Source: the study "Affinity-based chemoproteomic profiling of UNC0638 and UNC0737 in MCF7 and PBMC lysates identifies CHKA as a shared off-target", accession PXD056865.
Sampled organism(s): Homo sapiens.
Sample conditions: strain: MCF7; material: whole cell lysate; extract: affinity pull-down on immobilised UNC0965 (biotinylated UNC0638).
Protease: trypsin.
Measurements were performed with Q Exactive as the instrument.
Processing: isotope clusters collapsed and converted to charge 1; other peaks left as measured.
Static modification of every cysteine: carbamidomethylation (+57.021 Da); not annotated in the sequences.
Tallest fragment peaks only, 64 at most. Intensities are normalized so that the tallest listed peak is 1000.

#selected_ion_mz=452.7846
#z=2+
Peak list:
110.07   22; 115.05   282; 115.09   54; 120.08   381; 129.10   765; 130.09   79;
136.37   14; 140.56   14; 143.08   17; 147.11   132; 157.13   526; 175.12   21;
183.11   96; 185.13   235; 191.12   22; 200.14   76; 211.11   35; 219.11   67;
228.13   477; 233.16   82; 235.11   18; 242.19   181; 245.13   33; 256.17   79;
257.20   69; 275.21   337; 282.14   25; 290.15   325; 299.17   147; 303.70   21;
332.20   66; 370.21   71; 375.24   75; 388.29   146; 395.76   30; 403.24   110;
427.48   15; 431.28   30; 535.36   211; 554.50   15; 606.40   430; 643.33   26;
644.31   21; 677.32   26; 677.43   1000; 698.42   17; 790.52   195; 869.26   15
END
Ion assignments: [(147.11, "y1"), (275.21, "y2"), (388.29, "y3"), (535.36, "y4"), (606.40, "y5"), (303.70, "y5^2"), (677.43, "y6"), (790.52, "y7"), (395.76, "y7^2"), (115.05, "b1"), (228.13, "b2"), (299.17, "b3"), (370.21, "b4"), (129.10, "y1-H2O"), (130.09, "y1-NH3"), (257.20, "y2-H2O"), (200.14, "a2"), (115.09, "internal-AA-CO"), (143.08, "internal-AA"), (157.13, "internal-LA-CO"), (185.13, "internal-LA"), (191.12, "internal-AF-CO"), (219.11, "internal-AF"), (242.19, "internal-LK"), (256.17, "internal-LAA"), (290.15, "internal-AAF"), (332.20, "internal-AFL"), (403.24, "internal-LAAF"), (120.08, "imm. F")]
Peptide: [Carbamyl]-ALAAFLKK (fairly confident)
Modified residues: carbamylation on the N-terminus
Molecular formula: C43H73N11O10
Theoretical neutral mass: 903.5542 Da
Precursor error: +0.5 ppm
Species: Homo sapiens
Neutral mass: 903.555 Da
Order not shown by the fragments: none